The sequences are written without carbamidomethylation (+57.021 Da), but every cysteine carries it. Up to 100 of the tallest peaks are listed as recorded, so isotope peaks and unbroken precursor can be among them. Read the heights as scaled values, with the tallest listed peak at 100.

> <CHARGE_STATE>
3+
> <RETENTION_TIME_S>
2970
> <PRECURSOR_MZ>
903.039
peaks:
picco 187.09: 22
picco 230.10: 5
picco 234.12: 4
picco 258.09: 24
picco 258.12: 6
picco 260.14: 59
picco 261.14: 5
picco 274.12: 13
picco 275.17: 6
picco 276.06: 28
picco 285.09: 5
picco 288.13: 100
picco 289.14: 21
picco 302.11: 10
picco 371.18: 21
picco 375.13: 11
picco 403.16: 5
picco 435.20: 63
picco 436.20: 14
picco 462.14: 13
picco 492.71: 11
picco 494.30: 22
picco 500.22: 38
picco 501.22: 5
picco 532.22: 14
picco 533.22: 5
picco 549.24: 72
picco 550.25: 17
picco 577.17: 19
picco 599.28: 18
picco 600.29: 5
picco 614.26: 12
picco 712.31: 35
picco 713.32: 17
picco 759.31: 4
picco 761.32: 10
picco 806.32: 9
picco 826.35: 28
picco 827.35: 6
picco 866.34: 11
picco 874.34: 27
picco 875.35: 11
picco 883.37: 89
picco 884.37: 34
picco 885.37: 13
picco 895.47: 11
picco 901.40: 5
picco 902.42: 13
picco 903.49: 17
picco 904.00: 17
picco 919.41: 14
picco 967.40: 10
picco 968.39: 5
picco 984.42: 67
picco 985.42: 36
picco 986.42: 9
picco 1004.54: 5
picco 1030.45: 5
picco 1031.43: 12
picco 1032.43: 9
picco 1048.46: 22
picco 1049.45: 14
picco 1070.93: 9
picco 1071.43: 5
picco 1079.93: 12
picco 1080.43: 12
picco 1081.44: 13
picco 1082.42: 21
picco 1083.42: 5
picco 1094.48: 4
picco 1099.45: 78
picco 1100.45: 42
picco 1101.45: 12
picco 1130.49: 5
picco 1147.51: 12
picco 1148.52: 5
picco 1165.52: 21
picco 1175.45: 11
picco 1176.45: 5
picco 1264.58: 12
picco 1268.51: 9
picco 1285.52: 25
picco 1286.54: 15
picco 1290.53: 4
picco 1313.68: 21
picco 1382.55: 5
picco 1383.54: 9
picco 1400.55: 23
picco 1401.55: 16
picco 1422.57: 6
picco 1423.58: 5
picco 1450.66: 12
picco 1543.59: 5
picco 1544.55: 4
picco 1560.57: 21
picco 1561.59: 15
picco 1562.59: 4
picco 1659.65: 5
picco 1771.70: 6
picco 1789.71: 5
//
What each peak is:
275.17	y_2+ +QK
712.31	y_5+ +YNC
826.35	y_6+ +N
883.37	y_7+ +G
984.42	y_8+ +T
492.71	y_8++
1099.45	y_9+ +D
1285.52	y_10+ +W
1400.55	y_11+ +D
1560.57	y_12+ +C
1659.65	y_13+ +V
1079.93	y_17++
288.13	b_2+ +TW
435.20	b_3+ +F
549.24	b_4+ +N
806.32	b_6+ +PC
919.41	b_7+ +L
1048.46	b_8+ +E
1147.51	b_9+ +V
1422.57	b_11+ +CD
866.34	y_7-NH3+
1081.44	y_9-H2O+
1082.42	y_9-NH3+
1268.51	y_10-NH3+
1382.55	y_11-H2O+
1383.54	y_11-NH3+
1070.93	y_17-H2O++
532.22	b_4-NH3+
901.40	b_7-H2O+
1030.45	b_8-H2O+
1031.43	b_8-NH3+
1130.49	b_9-NH3+
1290.53	b_10-NH3+
260.14	a_2+
230.10	internal PC-CO
258.09	internal PC
274.12	internal CL
276.06	internal CD
302.11	internal DW
371.18	internal PCL
375.13	internal VCD
403.16	internal CLE
462.14	internal CDW
500.22	internal PCLE
577.17	internal CDWD
599.28	internal PCLEV
261.14	a_2+ M+1
289.14	b_2+ M+1
436.20	b_3+ M+1
501.22	internal PCLE M+1
533.22	b_4-NH3+ M+1
550.25	b_4+ M+1
600.29	internal PCLEV M+1
827.35	y_6+ M+1
884.37	y_7+ M+1
885.37	y_7+ M+2
985.42	y_8+ M+1
986.42	y_8+ M+2
1032.43	b_8-NH3+ M+1
1049.45	b_8+ M+1
1071.43	y_17-H2O++ M+1
1080.43	y_17++ M+1
1083.42	y_9-NH3+ M+1
1100.45	y_9+ M+1
1101.45	y_9+ M+2
1148.52	b_9+ M+1
1401.55	y_11+ M+1
1423.58	b_11+ M+1
Call: TWFNPCLEVCDWDTGNYNCQK (almost certain)
Modified residues: only the fixed ones; Elemental formula: C117H163N31O38S3; Calculated mass: 2706.0937 Da; Intensity explained: 79%; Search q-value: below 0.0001; Protein match: Chitin-binding type-2 domain-containing protein (NEZAVI_LOCUS14211, A0A9P0MT52); Location: 62-82; Organism: Nezara viridula; Observed mass: 2706.095 Da

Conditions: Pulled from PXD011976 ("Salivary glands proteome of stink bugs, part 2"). The analysed material came from Nezara viridula. For digestion, trypsin was used. Source instrument: Q Exactive Plus.